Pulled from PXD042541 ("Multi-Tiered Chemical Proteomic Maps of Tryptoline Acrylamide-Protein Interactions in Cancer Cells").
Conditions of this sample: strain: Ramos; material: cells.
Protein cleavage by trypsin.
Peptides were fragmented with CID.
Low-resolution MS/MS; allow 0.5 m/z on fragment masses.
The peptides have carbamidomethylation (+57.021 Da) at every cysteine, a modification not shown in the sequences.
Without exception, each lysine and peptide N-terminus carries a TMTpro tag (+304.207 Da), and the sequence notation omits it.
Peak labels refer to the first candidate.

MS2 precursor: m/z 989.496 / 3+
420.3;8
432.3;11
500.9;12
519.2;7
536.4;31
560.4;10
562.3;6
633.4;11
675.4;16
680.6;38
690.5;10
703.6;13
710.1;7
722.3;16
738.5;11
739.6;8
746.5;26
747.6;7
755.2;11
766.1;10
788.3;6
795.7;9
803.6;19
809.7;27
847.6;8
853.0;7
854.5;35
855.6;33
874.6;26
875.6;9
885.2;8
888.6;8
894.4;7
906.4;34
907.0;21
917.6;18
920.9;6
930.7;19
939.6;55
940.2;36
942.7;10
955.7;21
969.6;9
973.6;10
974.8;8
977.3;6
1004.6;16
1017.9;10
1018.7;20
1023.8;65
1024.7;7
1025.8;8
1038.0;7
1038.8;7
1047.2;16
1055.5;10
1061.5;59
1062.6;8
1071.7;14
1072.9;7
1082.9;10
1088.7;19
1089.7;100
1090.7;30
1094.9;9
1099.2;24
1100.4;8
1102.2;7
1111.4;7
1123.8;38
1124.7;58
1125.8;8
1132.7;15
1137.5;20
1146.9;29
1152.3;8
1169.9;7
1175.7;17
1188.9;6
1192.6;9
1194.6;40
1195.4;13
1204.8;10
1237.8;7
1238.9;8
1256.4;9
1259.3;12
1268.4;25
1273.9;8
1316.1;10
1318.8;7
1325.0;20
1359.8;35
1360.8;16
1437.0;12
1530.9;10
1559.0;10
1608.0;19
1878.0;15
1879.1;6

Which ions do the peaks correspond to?
432.3: y4
560.4: y6
562.3: b2
633.4: b3
675.4: y7
680.6: y14 2+
690.5: b4
746.5: y8
747.6: y8 13C
766.1: y16 2+
795.7: b14-H2O 2+
803.6: b5
847.6: y17 2+
853.0: b15 2+
874.6: y9
875.6: y9 13C
917.6: b7
930.7: y19-H2O 2+
939.6: y19 2+
940.2: b17 2+
955.7: y10-H2O
973.6: y10
1018.7: b8
1025.8: y21 2+
1038.0: b19-H2O 2+
1047.2: b19 2+
1071.7: b9-H2O
1072.9: b9-H2O 13C
1082.9: y23 2+
1088.7: y11
1089.7: b9
1090.7: b9 13C
1102.2: b20-H2O 2+
1111.4: b20 2+
1146.9: b21 2+
1175.7: y12
1238.9: y27 2+
1259.3: b24-H2O 2+
1268.4: b24 2+
1273.9: b11
1325.0: b25 2+
1359.8: y14
1360.8: y14 13C
1437.0: b12
1530.9: y16
1608.0: b14
1878.0: y19
1879.1: b17

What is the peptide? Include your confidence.
1. WAAGLGGTAPSYGNPSSDVQADGALGSR | 99%

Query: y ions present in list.
y4, y6, y7, y8, y9, y10, y11, y12, y14, y16, y17, y19, y21, y23 and y27.

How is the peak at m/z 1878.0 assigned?
m/z 1878.0 is labelled y19, which refers to the last 19 residues (PSYGNPSSDVQADGALGSR), charge 1+.

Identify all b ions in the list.
b2, b3, b4, b5, b7, b8, b9, b11, b12, b14, b15, b17, b19, b20, b21, b24 and b25.